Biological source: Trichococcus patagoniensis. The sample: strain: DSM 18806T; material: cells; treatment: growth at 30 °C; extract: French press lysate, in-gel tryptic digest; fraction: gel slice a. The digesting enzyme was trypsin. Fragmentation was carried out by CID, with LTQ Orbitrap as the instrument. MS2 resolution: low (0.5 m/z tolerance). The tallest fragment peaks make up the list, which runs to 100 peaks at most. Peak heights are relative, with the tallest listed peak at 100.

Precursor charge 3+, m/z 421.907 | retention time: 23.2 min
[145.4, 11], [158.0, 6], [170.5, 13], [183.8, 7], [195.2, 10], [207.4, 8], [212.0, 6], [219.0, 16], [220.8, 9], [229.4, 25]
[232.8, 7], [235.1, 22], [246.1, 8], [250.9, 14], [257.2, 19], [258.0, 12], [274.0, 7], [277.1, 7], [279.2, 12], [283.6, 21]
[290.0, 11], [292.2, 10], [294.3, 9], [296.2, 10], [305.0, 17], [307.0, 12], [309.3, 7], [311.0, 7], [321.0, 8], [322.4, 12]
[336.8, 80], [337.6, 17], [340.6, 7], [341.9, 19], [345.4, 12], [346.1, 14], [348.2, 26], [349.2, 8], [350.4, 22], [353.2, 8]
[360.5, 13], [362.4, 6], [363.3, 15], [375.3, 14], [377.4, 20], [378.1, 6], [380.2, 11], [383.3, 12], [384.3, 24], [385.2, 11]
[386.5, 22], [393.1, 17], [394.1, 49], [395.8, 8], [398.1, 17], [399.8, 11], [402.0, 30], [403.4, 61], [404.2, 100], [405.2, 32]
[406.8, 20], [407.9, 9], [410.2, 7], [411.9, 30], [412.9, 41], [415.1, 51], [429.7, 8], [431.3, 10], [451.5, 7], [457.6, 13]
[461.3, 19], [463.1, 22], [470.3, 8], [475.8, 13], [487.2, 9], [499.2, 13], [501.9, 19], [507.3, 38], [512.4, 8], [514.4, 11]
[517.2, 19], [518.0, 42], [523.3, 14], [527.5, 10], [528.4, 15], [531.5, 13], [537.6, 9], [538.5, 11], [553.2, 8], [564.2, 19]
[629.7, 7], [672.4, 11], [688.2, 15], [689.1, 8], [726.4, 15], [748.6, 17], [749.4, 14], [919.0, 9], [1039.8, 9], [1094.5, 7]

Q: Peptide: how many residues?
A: 12 amino acid residues.

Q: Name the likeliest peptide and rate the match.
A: HIELAANIGTPK, 98%

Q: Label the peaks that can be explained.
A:
309.3  b6-H2O++
345.4  y3+
375.3  b7++
380.2  b3+
386.5  y8++
451.5  b9-H2O++
507.3  y10++
564.2  b5+ or y11++

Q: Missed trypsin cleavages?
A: No, none.

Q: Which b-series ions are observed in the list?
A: b3 and b7.

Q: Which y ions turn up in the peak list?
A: y3, y8 and y10.